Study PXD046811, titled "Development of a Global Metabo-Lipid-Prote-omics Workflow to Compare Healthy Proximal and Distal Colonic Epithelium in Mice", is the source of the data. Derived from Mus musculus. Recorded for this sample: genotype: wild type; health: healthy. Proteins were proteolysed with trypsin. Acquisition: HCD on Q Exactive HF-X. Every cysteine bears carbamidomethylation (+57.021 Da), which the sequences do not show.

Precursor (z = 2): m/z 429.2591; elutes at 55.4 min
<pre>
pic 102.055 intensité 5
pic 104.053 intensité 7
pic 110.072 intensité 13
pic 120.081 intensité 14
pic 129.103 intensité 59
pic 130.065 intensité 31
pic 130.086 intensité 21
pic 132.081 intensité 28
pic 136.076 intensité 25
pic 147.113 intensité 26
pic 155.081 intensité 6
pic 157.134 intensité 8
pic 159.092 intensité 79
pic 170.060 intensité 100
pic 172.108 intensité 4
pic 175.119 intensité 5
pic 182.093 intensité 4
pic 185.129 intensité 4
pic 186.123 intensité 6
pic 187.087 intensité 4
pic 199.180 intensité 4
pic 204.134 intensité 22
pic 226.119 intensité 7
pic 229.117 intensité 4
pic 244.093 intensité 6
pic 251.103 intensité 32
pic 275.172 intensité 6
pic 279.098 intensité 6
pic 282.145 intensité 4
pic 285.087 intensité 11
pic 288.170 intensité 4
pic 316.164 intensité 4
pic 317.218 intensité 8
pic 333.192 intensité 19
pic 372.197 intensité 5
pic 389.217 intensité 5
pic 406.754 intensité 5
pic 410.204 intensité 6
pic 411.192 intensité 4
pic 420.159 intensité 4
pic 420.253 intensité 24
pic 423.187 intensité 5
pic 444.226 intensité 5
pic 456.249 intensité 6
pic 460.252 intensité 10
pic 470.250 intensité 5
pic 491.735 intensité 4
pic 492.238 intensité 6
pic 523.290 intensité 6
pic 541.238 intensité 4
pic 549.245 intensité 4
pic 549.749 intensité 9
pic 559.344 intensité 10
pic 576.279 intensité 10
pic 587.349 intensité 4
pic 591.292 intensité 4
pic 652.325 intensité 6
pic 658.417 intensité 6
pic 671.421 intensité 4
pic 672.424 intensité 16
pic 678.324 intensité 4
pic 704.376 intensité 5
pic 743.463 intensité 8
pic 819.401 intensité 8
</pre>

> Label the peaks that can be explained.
{"147.113": "y1 +K", "204.134": "y2 +G", "317.218": "y3 +L", "559.344": "y5 +EL", "658.417": "y6 +V", "129.103": "y1-18", "130.086": "y1-17", "186.123": "y2-18", "182.093": "b2-18", "282.145": "b3-17", "410.204": "b4-18", "411.192": "b4-17", "523.290": "b5-18", "172.108": "a2", "420.253": "prec-18^2", "102.055": "imm. E"}

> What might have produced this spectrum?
{"QAVELLGK": 0.99}
Probably mixed in: LKHYGPGWVSMANAGK, 4+, precursor 429.72. Ions: y3 275.172, y4 389.217, y5 460.252, y6 591.292, y7 678.324